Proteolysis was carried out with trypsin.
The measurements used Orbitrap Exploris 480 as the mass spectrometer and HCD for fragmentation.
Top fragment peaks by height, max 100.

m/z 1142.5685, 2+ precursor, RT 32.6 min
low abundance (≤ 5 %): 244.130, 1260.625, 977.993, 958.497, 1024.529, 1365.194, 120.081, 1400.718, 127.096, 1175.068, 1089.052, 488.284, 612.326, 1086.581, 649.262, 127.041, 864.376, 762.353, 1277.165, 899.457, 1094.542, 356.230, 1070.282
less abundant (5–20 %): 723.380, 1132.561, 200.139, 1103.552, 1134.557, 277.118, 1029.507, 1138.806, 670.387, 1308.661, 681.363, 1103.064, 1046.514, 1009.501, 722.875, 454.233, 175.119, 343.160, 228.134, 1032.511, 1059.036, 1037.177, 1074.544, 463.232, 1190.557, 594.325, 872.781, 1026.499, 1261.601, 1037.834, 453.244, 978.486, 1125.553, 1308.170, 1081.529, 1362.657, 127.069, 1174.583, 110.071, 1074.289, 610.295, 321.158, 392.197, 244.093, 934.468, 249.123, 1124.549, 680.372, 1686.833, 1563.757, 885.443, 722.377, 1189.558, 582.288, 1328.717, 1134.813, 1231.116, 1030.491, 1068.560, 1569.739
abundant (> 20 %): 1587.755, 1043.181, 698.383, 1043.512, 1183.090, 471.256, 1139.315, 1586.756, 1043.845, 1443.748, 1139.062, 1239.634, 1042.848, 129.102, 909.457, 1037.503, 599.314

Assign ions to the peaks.
321.158	y3+ +CAK
392.197	y4+ +A
463.232	y5+ +A
610.295	y6+ +F
723.380	y7+ +L
1026.499	y10+ +STD
1189.558	y11+ +Y
1586.756	y15+
228.134	b2+ +NI
356.230	b3+ +K
471.256	b4+ +D
599.314	b5+ +Q
698.383	b6+ +V
1024.529	b9+ +PQT
129.102	y1-H2O+
1569.739	y15-NH3+
453.244	b4-H2O+
454.233	b4-NH3+
582.288	b5-NH3+
680.372	b6-H2O+
681.363	b6-NH3+
200.139	a2+
670.387	a6+
343.160	DQV internal
120.081	imm. F

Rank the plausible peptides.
{"NIKDQVPQTAYSTDLFAACAK": "secure, 99%"}

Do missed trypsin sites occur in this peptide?
missed=1; after K3.

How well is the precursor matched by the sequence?
With a calculated m/z of 1142.5675, the error comes to +0.8 ppm.